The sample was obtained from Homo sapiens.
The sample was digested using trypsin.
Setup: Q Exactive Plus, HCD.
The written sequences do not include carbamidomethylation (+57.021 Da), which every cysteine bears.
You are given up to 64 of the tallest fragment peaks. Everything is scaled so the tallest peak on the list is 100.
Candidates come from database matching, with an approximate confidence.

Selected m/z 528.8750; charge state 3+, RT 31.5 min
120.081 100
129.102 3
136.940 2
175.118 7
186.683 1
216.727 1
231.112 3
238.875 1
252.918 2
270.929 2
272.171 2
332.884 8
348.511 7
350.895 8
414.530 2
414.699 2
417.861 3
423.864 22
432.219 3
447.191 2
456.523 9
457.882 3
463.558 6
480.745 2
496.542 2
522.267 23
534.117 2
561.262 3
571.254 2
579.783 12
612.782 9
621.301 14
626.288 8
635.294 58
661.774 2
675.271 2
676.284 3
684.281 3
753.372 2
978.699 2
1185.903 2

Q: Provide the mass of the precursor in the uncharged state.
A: It is 1583.603 Da, since (m/z − 1.00728) × 3 gives that value.

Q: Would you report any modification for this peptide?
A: Yes, it bears phosphorylation on T2 and phosphorylation on T4.

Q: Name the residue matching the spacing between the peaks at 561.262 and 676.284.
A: The gap comes to 115.022. The residue that fits is aspartate (D), residue mass 115.027.

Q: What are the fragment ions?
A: 175.118 [y1 +R]; 432.219 [y3 +QE]; 561.262 [y4 +E]; 676.284 [y5 +D]; 480.745 [y7^2+ +RK]; 571.254 [y8^2+ +T[Phospho]]; 522.267 [y8-98^2+]; 579.783 [y9-98^2+]; 231.112 [b2-98]; 120.081 [imm F]

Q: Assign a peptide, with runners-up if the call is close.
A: FT[Phospho]DT[Phospho]RKDEQER
Match confidence: 99%

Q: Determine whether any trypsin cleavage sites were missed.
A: Cleavage did not occur after R5 and K6; the total is 2.